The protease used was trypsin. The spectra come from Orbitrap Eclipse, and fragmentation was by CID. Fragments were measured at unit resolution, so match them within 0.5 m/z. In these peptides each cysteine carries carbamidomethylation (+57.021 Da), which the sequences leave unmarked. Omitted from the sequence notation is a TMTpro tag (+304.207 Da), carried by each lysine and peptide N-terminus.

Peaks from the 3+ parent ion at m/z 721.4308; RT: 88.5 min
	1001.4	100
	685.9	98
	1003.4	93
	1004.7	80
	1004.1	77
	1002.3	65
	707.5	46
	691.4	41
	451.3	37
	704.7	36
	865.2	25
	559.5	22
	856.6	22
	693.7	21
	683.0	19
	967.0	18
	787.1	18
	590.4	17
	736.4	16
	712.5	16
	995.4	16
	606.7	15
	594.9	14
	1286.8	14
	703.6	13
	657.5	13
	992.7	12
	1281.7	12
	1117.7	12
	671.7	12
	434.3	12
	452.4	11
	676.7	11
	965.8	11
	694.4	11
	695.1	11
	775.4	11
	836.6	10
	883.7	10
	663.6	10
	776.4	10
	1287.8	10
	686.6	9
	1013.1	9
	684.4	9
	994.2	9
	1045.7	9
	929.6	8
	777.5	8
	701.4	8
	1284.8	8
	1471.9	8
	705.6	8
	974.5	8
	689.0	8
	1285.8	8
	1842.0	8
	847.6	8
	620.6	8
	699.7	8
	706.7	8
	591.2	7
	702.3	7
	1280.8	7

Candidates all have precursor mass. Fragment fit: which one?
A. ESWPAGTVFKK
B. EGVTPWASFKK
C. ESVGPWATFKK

Best fit: B
b and y ions matched to peaks: 7 for A, 16 for B and 7 for C.

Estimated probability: 0.99
Marked peaks: 434.3 (b_1); 451.3 (y_1); 452.4 (y_1 M+1); 559.5 (y_4++); 590.4 (b_3); 591.2 (b_3 M+1); 594.9 (y_5++); 691.4 (b_4); 736.4 (y_7++); 787.1 (y_8++); 836.6 (y_9++); 847.6 (b_10-H2O++); 856.6 (b_10++); 865.2 (y_10++); 883.7 (y_2); 974.5 (b_6); 1045.7 (b_7); 1117.7 (y_4); 1471.9 (y_7)